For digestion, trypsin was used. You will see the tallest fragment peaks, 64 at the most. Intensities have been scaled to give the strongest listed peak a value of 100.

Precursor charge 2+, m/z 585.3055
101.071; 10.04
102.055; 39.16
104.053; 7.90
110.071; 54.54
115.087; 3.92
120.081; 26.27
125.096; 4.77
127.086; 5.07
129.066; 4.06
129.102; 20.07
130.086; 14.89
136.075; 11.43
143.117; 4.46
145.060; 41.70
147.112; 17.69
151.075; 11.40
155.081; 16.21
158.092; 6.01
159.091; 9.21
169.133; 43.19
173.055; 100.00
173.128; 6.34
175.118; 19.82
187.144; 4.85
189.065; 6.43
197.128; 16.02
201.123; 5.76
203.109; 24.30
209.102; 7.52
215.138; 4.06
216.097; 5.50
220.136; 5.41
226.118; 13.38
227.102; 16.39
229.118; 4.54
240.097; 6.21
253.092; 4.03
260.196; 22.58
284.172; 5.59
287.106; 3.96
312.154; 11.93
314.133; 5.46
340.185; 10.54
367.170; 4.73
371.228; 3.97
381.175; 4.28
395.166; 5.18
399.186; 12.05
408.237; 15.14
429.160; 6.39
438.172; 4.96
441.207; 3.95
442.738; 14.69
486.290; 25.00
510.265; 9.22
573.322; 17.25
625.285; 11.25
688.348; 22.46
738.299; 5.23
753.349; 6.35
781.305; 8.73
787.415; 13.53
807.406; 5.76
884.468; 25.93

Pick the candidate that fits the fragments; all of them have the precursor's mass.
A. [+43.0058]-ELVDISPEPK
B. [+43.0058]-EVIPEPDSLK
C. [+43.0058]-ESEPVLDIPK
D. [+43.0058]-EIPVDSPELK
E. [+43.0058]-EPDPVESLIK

[+43.0058]-EIPVDSPELK, candidate D.

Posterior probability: 0.90
Assigned peaks:
immonium E 102.055
y1-H2O+ 129.102
y1-NH3+ 130.086
a1+ 145.060
y1+ 147.112
b1+ 173.055
y2+ 260.196
int PVD 312.154
int SPE 314.133
int PEL 340.185
y3-H2O+ 371.228
int PVDS 399.186
int DSPE 429.160
y8++ 442.738
y4+ 486.290
y5+ 573.322
y6+ 688.348
y7+ 787.415
y8+ 884.468